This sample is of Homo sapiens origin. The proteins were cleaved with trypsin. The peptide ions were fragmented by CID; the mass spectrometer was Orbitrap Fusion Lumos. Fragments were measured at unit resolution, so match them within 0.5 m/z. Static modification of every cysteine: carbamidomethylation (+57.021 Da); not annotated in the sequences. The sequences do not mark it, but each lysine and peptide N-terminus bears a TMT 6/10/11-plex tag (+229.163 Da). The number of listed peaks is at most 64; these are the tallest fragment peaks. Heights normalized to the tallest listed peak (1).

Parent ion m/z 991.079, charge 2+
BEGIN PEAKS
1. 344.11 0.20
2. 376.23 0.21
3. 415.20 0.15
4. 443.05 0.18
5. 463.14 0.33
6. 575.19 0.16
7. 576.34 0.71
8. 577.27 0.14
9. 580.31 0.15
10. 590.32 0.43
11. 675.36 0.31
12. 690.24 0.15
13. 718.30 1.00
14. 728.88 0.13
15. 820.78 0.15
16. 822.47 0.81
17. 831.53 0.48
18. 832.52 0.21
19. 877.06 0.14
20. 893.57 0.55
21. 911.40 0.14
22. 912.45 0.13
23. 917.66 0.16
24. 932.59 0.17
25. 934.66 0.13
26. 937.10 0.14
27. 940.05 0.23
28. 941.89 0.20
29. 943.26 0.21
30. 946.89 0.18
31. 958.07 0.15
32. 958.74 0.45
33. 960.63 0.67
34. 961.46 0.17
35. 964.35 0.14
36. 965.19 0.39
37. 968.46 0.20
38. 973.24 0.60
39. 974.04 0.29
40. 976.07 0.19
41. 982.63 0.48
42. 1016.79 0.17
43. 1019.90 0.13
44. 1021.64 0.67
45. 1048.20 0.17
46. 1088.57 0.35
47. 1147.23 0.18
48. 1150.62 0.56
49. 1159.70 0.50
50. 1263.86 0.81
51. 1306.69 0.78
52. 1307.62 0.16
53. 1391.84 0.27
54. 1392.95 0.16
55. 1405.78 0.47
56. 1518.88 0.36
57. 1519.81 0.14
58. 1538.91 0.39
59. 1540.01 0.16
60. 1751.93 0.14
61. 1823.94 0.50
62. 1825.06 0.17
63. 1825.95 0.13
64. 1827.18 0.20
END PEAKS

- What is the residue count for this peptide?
  The peptide has 13 residues.

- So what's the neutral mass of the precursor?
  M = (m/z − 1.00728) × 2 = 1980.143 Da.

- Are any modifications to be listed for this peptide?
  No reportable modification.

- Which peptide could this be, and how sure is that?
  NVFQLEQAFVLSK (almost certain, 99%)

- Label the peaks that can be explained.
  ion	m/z
b1	344.11
y1	376.23
a2	415.20
y2	463.14
y3	576.34
y3 isotope	577.27
b3	590.32
y4	675.36
b4	718.30
y5	822.47
b5	831.53
b5 isotope	832.52
y6	893.57
a6	932.59
b6	960.63
b6 isotope	961.46
y7	1021.64
b7	1088.57
y8	1150.62
b8	1159.70
y9	1263.86
b9	1306.69
b9 isotope	1307.62
y10	1391.84
y10 isotope	1392.95
b10	1405.78
b11	1518.88
b11 isotope	1519.81
y11	1538.91
y11 isotope	1540.01